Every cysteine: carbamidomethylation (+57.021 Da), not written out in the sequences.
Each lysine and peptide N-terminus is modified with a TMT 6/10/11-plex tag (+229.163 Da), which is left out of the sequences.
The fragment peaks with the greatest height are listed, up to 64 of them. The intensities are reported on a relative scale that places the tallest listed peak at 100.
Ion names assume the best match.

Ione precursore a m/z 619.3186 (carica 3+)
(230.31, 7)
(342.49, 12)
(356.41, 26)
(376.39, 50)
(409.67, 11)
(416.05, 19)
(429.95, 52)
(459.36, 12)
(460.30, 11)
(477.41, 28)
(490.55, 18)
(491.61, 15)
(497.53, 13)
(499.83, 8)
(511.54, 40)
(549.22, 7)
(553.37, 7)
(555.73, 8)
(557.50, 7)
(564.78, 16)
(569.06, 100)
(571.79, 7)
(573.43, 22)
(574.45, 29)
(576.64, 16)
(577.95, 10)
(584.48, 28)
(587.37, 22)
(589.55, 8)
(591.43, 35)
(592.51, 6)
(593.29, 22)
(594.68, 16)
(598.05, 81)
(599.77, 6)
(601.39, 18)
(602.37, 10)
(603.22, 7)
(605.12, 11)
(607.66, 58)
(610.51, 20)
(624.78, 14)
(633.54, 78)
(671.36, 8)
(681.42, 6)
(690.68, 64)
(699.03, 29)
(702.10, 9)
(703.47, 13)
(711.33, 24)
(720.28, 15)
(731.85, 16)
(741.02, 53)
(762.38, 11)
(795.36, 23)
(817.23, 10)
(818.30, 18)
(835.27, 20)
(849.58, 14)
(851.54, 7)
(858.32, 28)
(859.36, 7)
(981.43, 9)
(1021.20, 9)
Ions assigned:
  376.39 y1 +K
  477.41 y2 +T
  591.43 y3 +N
  720.28 y4 +E
  835.27 y5 +D
  499.83 y6^2 +Y
  573.43 y7^2 +F
  598.05 b3 +HAC
  711.33 b4 +I
  356.41 b4^2
  858.32 b5 +F
  429.95 b5^2
  511.54 b6^2 +Y
  569.06 b7^2 +D
  633.54 b8^2 +E
  690.68 b9^2 +N
  741.02 b10^2 +T
  459.36 y2-18
  681.42 b9-18^2
  731.85 b10-18^2
  592.51 y3 M+1
  859.36 b5 M+1
Assignment: HACIFYDENTK
Match probability: 99%
Elemental formula: C77[13C]8H128N18[15N]2O24S
Precursor mass error: -0.0 ppm
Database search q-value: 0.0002
Species: Homo sapiens
Measured neutral mass: 1854.934 Da
Order taken from the database: H1-C3

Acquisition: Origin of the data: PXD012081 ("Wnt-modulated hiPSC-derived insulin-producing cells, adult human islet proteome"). Taxonomy: Homo sapiens. Sample details: run type: fraction series; material: hiPSC-derived pancreatic endocrine cells and adult pancreatic islets (mixed in TMT pool); extract: basic pH reversed-phase peptide fraction. The sample was digested using trypsin. The measurements used Orbitrap Fusion as the mass spectrometer and CID for fragmentation. MS2 resolution: low (0.5 m/z tolerance).